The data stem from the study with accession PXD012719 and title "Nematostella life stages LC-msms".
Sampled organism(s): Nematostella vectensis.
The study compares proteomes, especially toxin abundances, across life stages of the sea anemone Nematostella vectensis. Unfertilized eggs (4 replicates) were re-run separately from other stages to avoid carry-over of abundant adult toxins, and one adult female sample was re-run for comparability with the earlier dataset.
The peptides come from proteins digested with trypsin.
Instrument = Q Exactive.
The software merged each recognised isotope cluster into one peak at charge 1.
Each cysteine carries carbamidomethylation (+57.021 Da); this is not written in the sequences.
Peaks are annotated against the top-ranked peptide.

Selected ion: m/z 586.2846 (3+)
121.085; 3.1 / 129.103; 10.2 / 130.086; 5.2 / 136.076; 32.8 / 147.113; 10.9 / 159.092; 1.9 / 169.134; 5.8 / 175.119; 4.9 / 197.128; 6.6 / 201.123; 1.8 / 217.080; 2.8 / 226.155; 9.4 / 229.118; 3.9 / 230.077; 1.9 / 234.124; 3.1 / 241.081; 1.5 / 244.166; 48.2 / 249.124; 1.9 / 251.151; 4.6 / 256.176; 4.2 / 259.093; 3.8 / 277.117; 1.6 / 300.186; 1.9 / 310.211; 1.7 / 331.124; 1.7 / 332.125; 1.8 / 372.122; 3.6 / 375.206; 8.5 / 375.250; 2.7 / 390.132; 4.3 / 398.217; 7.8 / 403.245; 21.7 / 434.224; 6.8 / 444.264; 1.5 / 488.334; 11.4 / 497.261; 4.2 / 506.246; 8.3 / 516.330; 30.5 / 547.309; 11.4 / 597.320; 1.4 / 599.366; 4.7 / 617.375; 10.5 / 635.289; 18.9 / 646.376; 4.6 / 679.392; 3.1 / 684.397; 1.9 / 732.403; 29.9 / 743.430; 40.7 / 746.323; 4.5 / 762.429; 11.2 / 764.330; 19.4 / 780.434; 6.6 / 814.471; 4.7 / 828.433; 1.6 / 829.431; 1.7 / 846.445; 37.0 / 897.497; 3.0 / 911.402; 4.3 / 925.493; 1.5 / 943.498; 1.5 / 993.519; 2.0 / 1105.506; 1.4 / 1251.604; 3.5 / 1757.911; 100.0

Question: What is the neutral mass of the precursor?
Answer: From (m/z − 1.00728) × 3 we get 1755.832 Da.

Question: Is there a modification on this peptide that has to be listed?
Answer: None.

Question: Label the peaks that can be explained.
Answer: 147.113: y1 | 244.166: y2 | 375.206: y3 | 506.246: y4 | 635.289: y5 | 764.330: y6 | 911.402: y7 | 256.176: b2 | 403.245: b3 | 516.330: b4 | 617.375: b5 | 732.403: b6 | 846.445: b7 | 993.519: b8 | 497.261: b8 2+ | 1251.604: b10 | 129.103: y1-H2O | 130.086: y1-NH3 | 226.155: y2-H2O | 746.323: y6-H2O | 599.366: b5-H2O | 300.186: b5-H2O 2+ | 828.433: b7-H2O | 375.250: a3 | 488.334: a4 | 217.080: internal-TD | 230.077: internal-DN | 241.081: internal-EE-H2O | 249.124: internal-FE-CO | 259.093: internal-EE | 277.117: internal-FE | 331.124: internal-TDN | 372.122: internal-EEM-H2O | 390.132: internal-EEM

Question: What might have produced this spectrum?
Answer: RVFITDNFEEMMPK - firm, 99%

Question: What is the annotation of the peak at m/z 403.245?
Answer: It is b3 at m/z 403.245: the first 3 residues (RVF), charge 1+.

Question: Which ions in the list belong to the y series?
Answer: y1, y2, y3, y4, y5, y6 and y7.

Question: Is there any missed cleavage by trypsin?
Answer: n = 1; after R1.